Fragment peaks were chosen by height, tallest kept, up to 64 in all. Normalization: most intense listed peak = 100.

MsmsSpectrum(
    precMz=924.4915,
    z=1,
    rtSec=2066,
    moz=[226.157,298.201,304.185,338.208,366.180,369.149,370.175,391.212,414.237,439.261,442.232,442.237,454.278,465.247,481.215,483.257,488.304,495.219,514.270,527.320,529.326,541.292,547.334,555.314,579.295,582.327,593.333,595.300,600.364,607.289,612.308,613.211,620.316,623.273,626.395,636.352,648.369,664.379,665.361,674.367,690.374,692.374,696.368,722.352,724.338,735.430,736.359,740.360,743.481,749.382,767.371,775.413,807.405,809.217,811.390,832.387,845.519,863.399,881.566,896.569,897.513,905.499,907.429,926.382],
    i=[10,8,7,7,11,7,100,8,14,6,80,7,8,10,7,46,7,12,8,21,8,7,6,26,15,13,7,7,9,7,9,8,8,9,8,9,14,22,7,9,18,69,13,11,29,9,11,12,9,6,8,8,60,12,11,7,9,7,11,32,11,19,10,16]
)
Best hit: LAQEIHDV - 0.99
PTMs: none
Formula: C40H65N11O14
Calculated monoisotopic mass: 923.4712 Da
Source protein: Centrosomal protein of 170 kDa protein B (CEP170B, Q9Y4F5)
Position in protein: 1340-1347
Taxon: Homo sapiens
Order taken from the database: none
Interpreted peaks:
mz,ion
366.180,internal IHD
370.175,y3
414.237,a4
442.232,b4
465.247,y4-H2O
483.257,y4
495.219,internal EIHD
527.320,a5
555.314,b5
612.308,y5
664.379,a6
674.367,b6-H2O
692.374,b6
722.352,y6-H2O
740.360,y6
807.405,b7
811.390,y7

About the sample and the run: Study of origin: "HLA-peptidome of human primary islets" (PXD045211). The sample material stems from Homo sapiens. Sample conditions: material: pancreatic islets; clinical group: non-diabetic donor; treatment: none (untreated); extract: HLA class I-bound peptides (W6/32 immunoprecipitation). Was there a digestion step? No, the peptides were measured without protease treatment. Mass spectrometer used: timsTOF SCP.